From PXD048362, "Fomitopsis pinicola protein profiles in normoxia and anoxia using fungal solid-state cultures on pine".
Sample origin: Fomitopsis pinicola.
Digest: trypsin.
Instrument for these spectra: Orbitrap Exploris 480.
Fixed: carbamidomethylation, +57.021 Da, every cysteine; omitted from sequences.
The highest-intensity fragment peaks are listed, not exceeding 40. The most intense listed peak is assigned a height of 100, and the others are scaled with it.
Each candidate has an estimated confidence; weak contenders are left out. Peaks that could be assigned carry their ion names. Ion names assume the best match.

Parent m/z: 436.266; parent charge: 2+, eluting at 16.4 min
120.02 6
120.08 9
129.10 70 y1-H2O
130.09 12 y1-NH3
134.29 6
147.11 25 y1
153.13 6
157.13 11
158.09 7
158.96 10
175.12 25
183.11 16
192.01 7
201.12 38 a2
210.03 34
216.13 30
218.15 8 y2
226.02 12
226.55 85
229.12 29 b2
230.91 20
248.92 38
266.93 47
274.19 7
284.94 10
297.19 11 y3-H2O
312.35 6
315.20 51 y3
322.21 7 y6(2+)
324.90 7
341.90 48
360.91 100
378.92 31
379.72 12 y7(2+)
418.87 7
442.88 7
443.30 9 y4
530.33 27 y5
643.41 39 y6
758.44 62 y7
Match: IDLSKPAK
Estimated probability: 0.99
Elemental formula: C39H70N10O12
Monoisotopic mass: 870.5175 Da
Explained intensity: 40%
Backbone bonds with an ion: 7 of 7
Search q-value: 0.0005
Neutral mass: 870.517 Da